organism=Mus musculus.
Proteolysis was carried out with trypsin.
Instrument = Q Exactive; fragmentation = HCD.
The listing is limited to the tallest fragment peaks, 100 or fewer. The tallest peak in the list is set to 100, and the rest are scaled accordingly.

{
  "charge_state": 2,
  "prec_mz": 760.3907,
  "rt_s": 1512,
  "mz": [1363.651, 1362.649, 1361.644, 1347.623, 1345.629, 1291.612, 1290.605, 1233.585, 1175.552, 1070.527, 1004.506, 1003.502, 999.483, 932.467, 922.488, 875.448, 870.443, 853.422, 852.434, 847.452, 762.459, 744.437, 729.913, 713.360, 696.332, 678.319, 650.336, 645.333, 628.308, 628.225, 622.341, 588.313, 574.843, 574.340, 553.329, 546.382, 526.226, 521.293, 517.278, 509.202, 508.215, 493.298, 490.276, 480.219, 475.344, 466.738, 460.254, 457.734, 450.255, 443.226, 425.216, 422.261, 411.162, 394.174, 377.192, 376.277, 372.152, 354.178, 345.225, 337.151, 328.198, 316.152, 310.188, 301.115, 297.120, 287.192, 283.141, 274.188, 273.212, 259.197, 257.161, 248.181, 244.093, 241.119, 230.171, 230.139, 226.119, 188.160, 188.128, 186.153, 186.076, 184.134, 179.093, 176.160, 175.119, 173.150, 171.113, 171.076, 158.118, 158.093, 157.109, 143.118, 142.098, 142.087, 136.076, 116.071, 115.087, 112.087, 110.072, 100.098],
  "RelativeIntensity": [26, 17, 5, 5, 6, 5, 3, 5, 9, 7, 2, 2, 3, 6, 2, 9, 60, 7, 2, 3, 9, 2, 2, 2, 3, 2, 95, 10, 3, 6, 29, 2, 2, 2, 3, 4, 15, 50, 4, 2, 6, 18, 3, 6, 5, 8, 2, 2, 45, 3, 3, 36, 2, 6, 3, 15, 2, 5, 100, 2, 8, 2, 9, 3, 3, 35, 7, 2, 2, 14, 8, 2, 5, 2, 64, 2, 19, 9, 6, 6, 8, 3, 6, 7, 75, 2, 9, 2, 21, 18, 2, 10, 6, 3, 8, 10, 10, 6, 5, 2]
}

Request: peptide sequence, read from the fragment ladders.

The precursor ion at m/z 760.3907 carries charge 2+, so its neutral mass is 1518.767 Da.

For the y series, read from the C-terminus and start from water plus a proton (19.018):
y1 175.119: +156.101 = R
y2 274.188: +99.069 = V
y3 345.225: +71.037 = A
y4 460.254: +115.029 = D
y5 517.278: +57.024 = G
y6 588.313: +71.035 = A
y7 645.333: +57.020 = G
y9 870.443: +225.110 = possibly P + Q (order not shown)
y10 999.483: +129.040 = E
y11 1070.527: +71.044 = A
y12 1233.585: +163.058 = Y
Taking the last y ion from MH+ leaves 286.19 = G with the terminal +229.16

Start at 1.007 (a proton) and follow the b series from the N-terminus:
b1 287.192: +286.185 = G with the terminal +229.16
b2 450.255: +163.063 = Y
b3 521.293: +71.038 = A
b4 650.336: +129.043 = E
b6 875.448: +225.112 = possibly P + Q (order not shown)
b7 932.467: +57.019 = G
b8 1003.502: +71.035 = A
b10 1175.552: +172.050 = possibly D + G (order not shown)
From the end of the b ladder to the whole peptide (MH+, less water): 326.21 = an unassigned stretch

From these steps alone: [+229.1629]-GYAE[225.112 Da]GAGDAVR.

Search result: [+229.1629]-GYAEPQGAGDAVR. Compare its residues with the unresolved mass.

225.112 = PQ (calculated 225.111)
Its calculated mass is 1518.763 Da, and the precursor gives 1518.767.

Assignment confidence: confident, 99%
Peak labels: 112.087 is imm R-NH3, 136.076 is imm Y, 143.118 is internal-AV-CO, 157.109 is y1-H2O, 158.093 is y1-NH3, 171.113 is internal-AV, 175.119 is y1, 226.119 is internal-PQ, 230.171 is whole tag, 244.093 is internal-AGD, 257.161 is y2-NH3, 259.197 is a1, 274.188 is y2, 283.141 is internal-PQG, 287.192 is b1, 301.115 is internal-GAGD, 328.198 is y3-NH3, 345.225 is y3, 354.178 is internal-PQGA, 422.261 is a2, 443.226 is y4-NH3, 450.255 is b2, 460.254 is y4, 493.298 is a3, 517.278 is y5, 521.293 is b3, 526.226 is internal-PQGAGD, 588.313 is y6, 622.341 is a4, 628.308 is y7-NH3, 645.333 is y7, 650.336 is b4, 847.452 is a6, 852.434 is y9-H2O, 853.422 is y9-NH3, 870.443 is y9, 875.448 is b6, 932.467 is b7, 999.483 is y10, 1003.502 is b8, 1070.527 is y11, 1175.552 is b10, 1233.585 is y12